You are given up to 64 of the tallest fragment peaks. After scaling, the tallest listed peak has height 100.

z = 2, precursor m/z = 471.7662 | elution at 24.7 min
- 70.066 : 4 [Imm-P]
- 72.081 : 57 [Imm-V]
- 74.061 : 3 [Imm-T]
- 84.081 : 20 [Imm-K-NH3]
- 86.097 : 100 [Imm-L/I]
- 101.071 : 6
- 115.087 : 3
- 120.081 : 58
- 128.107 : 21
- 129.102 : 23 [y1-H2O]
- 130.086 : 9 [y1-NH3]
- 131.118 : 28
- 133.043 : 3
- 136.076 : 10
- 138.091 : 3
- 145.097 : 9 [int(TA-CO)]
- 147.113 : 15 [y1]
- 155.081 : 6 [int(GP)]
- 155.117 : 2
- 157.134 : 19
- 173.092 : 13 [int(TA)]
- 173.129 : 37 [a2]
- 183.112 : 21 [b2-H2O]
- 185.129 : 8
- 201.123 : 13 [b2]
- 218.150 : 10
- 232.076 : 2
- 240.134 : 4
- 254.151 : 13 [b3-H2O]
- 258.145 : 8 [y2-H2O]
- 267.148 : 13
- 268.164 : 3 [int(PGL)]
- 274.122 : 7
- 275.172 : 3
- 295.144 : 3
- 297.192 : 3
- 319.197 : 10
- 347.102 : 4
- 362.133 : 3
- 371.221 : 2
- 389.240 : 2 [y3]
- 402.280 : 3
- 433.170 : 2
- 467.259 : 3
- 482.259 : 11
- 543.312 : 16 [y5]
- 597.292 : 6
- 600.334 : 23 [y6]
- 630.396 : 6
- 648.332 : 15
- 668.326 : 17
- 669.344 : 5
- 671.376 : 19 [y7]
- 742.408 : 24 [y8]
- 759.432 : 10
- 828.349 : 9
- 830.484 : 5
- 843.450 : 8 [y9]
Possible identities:
1. VTAAGPGLEK (99%)
Mods: none | Formula: C41H71N11O14 | Mass error: -0.4 ppm | Explained intensity: 58% | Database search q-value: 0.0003 | From protein: Uncharacterized protein (DPMN_118122, A0A9D4JN80) | Residues: 157-166 | Neutral mass: 941.518 Da

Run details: Organism: Dreissena polymorpha. Protease: trypsin. Spectra from Q Exactive HF.